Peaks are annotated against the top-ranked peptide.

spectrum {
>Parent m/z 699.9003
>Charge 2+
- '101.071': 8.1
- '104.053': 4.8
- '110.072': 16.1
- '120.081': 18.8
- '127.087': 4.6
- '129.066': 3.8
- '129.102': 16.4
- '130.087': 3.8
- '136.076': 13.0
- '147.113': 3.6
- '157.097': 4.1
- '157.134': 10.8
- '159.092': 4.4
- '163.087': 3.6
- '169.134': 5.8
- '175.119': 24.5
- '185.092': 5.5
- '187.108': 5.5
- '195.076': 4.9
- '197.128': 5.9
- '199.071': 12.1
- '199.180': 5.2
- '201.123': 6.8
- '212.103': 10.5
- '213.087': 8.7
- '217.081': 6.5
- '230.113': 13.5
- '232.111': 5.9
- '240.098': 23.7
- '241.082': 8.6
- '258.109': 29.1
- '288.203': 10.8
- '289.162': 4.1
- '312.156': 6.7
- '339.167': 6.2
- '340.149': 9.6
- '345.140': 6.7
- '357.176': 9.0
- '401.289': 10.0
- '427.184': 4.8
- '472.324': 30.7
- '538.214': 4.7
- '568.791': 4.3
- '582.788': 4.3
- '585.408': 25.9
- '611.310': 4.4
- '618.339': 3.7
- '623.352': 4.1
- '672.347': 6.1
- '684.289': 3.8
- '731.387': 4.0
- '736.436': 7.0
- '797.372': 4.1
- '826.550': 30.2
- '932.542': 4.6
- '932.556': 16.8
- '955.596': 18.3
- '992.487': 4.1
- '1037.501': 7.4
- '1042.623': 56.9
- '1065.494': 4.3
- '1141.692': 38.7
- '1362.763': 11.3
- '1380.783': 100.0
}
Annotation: y(1) = 175.119 | y(2) = 288.203 | y(3) = 401.289 | y(4) = 472.324 | y(5) = 585.408 | y(7) = 826.550 | y(8) = 955.596 | y(9) = 1042.623 | y(10) = 1141.692 | b(2) = 258.109 | b(3) = 357.176 | b(2)-H2O = 240.098 | b(2)-NH3 = 241.082 | b(3)-H2O = 339.167 | b(3)-NH3 = 340.149 | b(4)-NH3 = 427.184 | b(6)-NH3 = 684.289 | b(7)-NH3 = 797.372 | a(1) = 101.071 | a(2) = 230.113 | VS internal = 187.108 | SE-H2O internal = 199.071 | SE internal = 217.081 | SEQ internal = 345.140
Shortlist:
1) QEVSEQLIALLR: 0.99
Mods: none | Share of listed intensity explained: 52% | Bond coverage: 9 of 11 | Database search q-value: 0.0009 | Protein: Vitellogenin (NEMVEDRAFT_v1g205229, A7S177) | Residues: 861-872 | Taxon: Nematostella vectensis | Neutral mass: 1397.786 Da

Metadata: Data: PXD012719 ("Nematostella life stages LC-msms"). The sample derives from Nematostella vectensis. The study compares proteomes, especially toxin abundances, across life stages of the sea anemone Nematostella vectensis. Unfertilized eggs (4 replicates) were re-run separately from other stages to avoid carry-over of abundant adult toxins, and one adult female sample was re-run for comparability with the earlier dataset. For digestion, trypsin was used. Mass spectrometer: Q Exactive. Where isotope peaks gave a fragment's charge, it was converted to its singly charged m/z.